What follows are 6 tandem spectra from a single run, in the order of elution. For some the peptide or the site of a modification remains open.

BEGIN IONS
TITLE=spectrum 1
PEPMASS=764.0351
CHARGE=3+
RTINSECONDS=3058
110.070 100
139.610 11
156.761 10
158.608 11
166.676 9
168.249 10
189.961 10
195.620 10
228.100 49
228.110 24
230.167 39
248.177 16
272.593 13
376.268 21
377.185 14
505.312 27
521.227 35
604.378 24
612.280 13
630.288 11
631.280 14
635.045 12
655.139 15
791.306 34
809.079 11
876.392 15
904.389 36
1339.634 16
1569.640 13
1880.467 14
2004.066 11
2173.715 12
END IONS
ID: (+229.16)-N(+0.98)DGNC(+57.02)IHM(+15.99)VDNGIVEK(+229.16)
Match confidence: uncertain, 45%
Competing matches: (+229.16)-NDGN(+0.98)C(+57.02)IHM(+15.99)VDNGIVEK(+229.16) [uncertain, 40%]
The doubt is over which residue is modified.
Annotation for the first candidate: 110.07: imm. H | 230.17: cleaved tag | 376.27: y1 | 505.31: y2 | 521.23: b7++ | 604.38: y3 | 631.28: b4 | 791.31: b5 | 876.39: a6 | 904.39: b6

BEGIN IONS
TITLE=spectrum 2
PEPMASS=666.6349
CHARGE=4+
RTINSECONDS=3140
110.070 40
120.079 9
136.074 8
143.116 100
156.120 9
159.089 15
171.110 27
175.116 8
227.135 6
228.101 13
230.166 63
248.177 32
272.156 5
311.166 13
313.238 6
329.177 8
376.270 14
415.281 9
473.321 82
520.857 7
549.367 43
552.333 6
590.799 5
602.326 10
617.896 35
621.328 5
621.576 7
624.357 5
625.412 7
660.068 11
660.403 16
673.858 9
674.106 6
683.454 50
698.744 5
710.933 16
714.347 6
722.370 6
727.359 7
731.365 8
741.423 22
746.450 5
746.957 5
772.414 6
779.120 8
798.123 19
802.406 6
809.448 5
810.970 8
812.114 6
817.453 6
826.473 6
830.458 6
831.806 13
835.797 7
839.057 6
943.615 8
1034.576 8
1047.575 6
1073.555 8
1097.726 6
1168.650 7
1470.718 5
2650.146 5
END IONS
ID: GITGIEDK(+229.16)EAWHGK(+229.16)PLPK(+229.16)
Match confidence: secure, 99%
Competing matches: -
Precursor error: -11.6 ppm
Bonds covered: 14 of 17
Annotation: 110.07: imm. H | 143.12: a2 | 159.09: imm. W | 171.11: b2 | 230.17: cleaved tag | 272.16: b3 | 311.17: b4-H2O | 329.18: b4 | 376.27: y1 | 415.28: internal-GK(+229.16) | 473.32: y2 | 520.86: y5++ | 549.37: y6++ | 552.33: internal-HGK(+229.16) | 602.33: internal-EDK(+229.16) | 617.90: y7++ | 625.41: internal-GK(+229.16)PL | 660.07: y11+++ | 660.40: y11+++ isotope | 683.45: y4 | 710.93: y8++ | 731.37: internal-EDK(+229.16)E | 741.42: y13+++ | 746.45: y9++ | 746.96: y9++ isotope | 779.12: y14+++ | 798.12: y15+++ | 810.97: y10++ | 831.81: y16+++ | 1097.73: y6

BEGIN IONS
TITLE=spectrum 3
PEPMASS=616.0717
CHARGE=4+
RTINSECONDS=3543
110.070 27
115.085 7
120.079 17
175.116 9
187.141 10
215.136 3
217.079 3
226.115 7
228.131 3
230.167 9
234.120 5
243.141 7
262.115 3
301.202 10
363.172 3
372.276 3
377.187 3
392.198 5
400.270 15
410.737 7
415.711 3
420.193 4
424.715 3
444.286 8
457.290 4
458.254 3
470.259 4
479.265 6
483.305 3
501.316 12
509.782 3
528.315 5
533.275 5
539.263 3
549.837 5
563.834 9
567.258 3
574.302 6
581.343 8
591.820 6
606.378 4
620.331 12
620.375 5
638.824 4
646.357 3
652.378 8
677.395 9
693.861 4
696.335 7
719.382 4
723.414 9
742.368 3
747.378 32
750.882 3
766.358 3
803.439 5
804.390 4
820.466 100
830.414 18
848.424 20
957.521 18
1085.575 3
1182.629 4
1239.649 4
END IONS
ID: (+229.16)-AVTN(+0.98)MTLNFGPQHPAAHGVLR
Match confidence: probable, 95%
Competing matches: -
Precursor error: -13.1 ppm
Bonds covered: 17 of 20
Annotation: 110.07: imm. H | 120.08: imm. F | 175.12: y1 | 187.14: internal-TL-CO | 215.14: internal-TL | 217.08: internal-TN(+0.98) | 226.12: internal-PQ | 228.13: internal-LN | 230.17: cleaved tag | 234.12: internal-NF-CO | 262.12: internal-NF | 301.20: b1 | 363.17: internal-PQH | 372.28: a2 | 377.19: internal-HPAA | 400.27: b2 | 410.74: y8++ | 420.19: internal-GPQH | 444.29: y4 | 479.27: y9++ | 483.31: b3-H2O | 501.32: b3 | 533.28: internal-PAAHGV | 581.34: y5 | 591.82: y11++ | 620.33: y12++ | 652.38: y6 | 693.86: y13++ | 719.38: a5 | 723.41: y7 | 742.37: y14-NH3++ | 747.38: b5 | 750.88: y14++ | 803.44: y8-NH3 | 820.47: y8 | 830.41: b6-H2O | 848.42: b6 | 957.52: y9 | 1085.58: y10 | 1182.63: y11 | 1239.65: y12

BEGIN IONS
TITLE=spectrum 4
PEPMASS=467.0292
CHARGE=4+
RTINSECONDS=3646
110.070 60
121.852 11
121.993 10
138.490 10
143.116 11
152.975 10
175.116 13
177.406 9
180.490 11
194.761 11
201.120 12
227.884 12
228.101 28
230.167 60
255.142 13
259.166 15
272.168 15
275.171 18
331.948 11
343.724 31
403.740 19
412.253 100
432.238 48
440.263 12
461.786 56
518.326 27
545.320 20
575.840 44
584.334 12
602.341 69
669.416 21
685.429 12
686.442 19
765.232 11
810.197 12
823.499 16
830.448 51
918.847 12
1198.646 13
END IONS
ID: (+229.16)-W(+15.99)IGLDLVHGK(+229.16)PR
Match confidence: probable, 90%
Competing matches: -
Precursor error: -11.3 ppm
Bonds covered: 10 of 11
Annotation: 110.07: imm. H | 175.12: y1 | 230.17: cleaved tag | 255.14: y2-NH3 | 272.17: y2 | 275.17: y5+++ | 343.72: y4++ | 403.74: y5-NH3++ | 412.25: y5++ | 432.24: b1 | 461.79: y6++ | 518.33: y7++ | 545.32: b2 | 575.84: y8++ | 584.33: b3-H2O | 602.34: b3 | 669.42: y4-NH3 | 686.44: y4 | 823.50: y5 | 830.45: b5

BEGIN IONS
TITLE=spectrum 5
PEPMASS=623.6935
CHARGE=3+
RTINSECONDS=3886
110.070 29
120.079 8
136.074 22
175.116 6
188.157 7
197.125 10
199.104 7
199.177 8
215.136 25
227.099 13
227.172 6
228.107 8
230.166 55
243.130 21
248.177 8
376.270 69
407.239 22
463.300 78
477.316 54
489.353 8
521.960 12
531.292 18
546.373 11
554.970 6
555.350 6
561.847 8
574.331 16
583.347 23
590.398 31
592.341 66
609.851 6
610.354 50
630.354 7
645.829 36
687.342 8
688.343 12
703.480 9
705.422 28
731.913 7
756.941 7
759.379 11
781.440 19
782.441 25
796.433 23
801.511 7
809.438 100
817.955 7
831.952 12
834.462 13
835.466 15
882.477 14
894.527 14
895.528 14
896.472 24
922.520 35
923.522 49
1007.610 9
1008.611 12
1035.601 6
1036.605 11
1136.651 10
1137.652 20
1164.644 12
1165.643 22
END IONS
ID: ILRAEPEILELESK(+229.16)
Match confidence: secure, 99%
Competing matches: -
Precursor error: -12.6 ppm
Bonds covered: 9 of 13
Annotation: 199.18: a2 | 227.17: b2 | 230.17: cleaved tag | 376.27: y1 | 463.30: y2 | 555.35: a5 | 574.33: y3-H2O | 583.35: b5 | 592.34: y3 | 705.42: y4 | 781.44: a7 | 809.44: b7 | 834.46: y5 | 894.53: a8 | 895.53: a8 isotope | 922.52: b8 | 1007.61: a9 | 1035.60: b9 | 1136.65: a10 | 1164.64: b10

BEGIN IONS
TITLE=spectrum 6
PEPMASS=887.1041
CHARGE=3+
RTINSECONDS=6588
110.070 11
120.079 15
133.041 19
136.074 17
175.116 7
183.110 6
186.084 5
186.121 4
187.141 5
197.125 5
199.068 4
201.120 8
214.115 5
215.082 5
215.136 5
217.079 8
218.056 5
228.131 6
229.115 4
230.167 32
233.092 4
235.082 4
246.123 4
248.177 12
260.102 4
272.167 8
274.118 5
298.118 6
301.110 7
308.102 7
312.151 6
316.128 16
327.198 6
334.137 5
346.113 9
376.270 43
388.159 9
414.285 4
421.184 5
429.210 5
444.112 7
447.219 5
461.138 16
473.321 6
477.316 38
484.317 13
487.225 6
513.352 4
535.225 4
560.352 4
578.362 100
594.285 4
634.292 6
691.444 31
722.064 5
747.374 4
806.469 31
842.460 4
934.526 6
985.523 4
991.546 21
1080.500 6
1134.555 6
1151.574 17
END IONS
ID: MTTLFC(+57.02)INVLSEVC(+57.02)GQDITTK(+229.16)
Match confidence: secure, 99%
Competing matches: -
Precursor error: -13.7 ppm
Bonds covered: 13 of 20
Annotation: 120.08: imm. F | 133.04: imm. C(cam) | 183.11: internal-LS-H2O | 186.08: internal-GQ | 186.12: internal-NV-CO | 187.14: internal-TL-CO | 197.13: internal-TL-H2O | 199.07: internal-SE-H2O | 201.12: internal-LS | 214.12: internal-NV | 215.08: b2-H2O | 215.14: internal-TL | 217.08: internal-SE | 218.06: internal-C(+57.02)G | 228.13: internal-IN | 229.12: internal-EV | 230.17: cleaved tag | 233.09: b2 | 246.12: internal-C(+57.02)I-CO | 260.10: internal-VC(+57.02) | 274.12: internal-C(+57.02)I | 301.11: internal-GQD | 308.10: internal-FC(+57.02) | 316.13: b3-H2O | 327.20: internal-INV | 334.14: b3 | 346.11: internal-C(+57.02)GQ | 376.27: y1 | 388.16: internal-C(+57.02)IN | 421.18: internal-LFC(+57.02) | 429.21: b4-H2O | 447.22: b4 | 461.14: internal-C(+57.02)GQD | 477.32: y2 | 487.23: internal-C(+57.02)INV | 535.23: internal-FC(+57.02)IN | 560.35: y3-H2O | 578.36: y3 | 594.29: b5 | 691.44: y4 | 806.47: y5 | 934.53: y6 | 991.55: y7 | 1080.50: b9 | 1134.56: y8-NH3 | 1151.57: y8

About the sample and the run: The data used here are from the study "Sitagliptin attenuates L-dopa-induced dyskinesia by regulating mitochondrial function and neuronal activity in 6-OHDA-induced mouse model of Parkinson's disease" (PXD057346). Species of origin: Mus musculus. Recorded for this sample: run type: fraction series; material: striatum; mixed conditions: vehicle + L-dopa and sitagliptin + L-dopa; fraction: fraction 09. Digestion: trypsin. The instrument in this experiment was Orbitrap Exploris 240; ions were fragmented by HCD.